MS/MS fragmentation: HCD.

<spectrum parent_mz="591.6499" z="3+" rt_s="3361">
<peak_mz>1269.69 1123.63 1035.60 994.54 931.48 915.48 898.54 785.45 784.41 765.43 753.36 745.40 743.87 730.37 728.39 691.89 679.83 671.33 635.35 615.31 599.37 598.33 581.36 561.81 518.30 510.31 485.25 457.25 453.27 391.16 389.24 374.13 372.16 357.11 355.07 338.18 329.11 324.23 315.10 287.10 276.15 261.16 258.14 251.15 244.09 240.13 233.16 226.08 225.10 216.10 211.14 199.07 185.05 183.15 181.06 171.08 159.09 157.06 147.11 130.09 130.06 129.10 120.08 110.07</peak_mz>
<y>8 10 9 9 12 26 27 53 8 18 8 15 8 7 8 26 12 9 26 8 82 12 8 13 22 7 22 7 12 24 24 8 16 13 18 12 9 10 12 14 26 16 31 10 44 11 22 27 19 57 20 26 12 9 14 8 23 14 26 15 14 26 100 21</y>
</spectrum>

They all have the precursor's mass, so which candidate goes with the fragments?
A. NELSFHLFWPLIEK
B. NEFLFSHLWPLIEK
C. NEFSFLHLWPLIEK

The answer is NEFLFSHLWPLIEK, option B. Count the b and y ions that match: 7 for A, 15 for B and 12 for C.

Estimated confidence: 99%
Ion assignments: y1 = 147.11; y2 = 276.15; y3 = 389.24; y5 = 599.37; y6 = 785.45; y7 = 898.54; y8 = 1035.60; y8 2+ = 518.30; y9 2+ = 561.81; y10 = 1269.69; y10 2+ = 635.35; y11 2+ = 691.89; y12 2+ = 765.43; b2 = 244.09; b3 = 391.16; y1-H2O = 129.10; y1-NH3 = 130.09; y2-H2O = 258.14; y5-H2O = 581.36; b2-H2O = 226.08; b3-NH3 = 374.13; a2 = 216.10; int. PL-CO = 183.15; int. PL = 211.14; int. SH = 225.10; int. FL-CO = 233.16; int. HL = 251.15; int. FL = 261.16; int. PLI = 324.23; int. SHL = 338.18; int. PLIE = 453.27; int. LFSH = 485.25; int. LWPL = 510.31; immonium H = 110.07; immonium F = 120.08; immonium W = 159.09